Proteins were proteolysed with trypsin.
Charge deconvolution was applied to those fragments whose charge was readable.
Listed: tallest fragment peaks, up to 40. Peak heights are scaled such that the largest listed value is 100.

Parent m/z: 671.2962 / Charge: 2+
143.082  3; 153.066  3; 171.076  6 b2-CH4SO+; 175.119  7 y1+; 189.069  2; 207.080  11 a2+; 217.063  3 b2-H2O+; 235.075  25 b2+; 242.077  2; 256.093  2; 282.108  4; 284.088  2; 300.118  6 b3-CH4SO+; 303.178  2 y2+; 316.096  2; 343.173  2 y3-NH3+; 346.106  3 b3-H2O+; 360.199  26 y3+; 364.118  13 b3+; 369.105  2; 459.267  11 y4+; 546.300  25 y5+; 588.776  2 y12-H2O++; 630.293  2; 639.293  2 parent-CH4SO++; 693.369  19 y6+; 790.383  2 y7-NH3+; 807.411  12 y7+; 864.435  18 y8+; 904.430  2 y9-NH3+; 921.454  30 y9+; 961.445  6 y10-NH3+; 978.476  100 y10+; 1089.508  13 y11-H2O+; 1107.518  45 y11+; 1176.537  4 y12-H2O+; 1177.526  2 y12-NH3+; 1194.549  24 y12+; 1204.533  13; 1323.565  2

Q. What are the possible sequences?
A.
* M(+15.99)SEGGGNFSVGQR, 99%

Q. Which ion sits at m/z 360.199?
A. m/z 360.199 represents y3+, namely the last 3 residues (GQR), charge 1+.